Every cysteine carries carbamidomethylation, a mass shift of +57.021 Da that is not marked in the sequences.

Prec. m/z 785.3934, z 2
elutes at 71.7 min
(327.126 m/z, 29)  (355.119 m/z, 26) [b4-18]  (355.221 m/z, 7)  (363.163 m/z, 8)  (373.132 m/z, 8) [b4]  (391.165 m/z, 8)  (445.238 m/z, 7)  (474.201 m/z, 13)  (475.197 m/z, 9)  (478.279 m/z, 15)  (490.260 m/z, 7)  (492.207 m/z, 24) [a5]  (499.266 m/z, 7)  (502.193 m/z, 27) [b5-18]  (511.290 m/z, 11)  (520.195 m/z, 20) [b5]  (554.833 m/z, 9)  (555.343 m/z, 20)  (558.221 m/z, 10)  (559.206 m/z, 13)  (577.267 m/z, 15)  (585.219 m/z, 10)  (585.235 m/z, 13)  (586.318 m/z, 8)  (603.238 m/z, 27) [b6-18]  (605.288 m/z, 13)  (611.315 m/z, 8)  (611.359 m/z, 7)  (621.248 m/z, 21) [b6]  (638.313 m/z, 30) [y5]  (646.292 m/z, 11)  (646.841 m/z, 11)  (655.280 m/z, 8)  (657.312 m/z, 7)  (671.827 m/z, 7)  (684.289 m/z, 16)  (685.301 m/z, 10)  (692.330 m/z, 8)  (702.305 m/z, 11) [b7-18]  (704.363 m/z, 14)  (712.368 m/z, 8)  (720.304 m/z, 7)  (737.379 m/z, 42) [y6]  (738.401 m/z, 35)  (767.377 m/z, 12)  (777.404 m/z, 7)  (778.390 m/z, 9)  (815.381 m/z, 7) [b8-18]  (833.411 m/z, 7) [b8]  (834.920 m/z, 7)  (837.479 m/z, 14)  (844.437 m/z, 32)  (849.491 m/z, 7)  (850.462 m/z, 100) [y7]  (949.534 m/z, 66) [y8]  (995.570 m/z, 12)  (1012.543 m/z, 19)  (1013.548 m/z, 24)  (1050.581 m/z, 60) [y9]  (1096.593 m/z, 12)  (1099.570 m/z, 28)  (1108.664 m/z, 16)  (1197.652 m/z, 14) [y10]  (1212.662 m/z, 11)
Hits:
1. EN[Deamidated]GAFTVLVDNYVK - 85%
Modifications: deamidation on N2 | Precursor error: +0.0 ppm | Intensity explained: 45% | Bonds covered: 6 of 13 | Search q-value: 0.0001 | Protein: Isoleucine--tRNA ligase, cytoplasmic (IARS1, P41252) | Residues whose order the peaks leave open: E1-A4, D10-K14

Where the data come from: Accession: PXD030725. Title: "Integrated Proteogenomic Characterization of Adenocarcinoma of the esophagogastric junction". Source organism: Homo sapiens. Experimental condition: material: esophagogastric junction tissue. Proteolytic enzyme: trypsin. The peptides were measured on autoflex.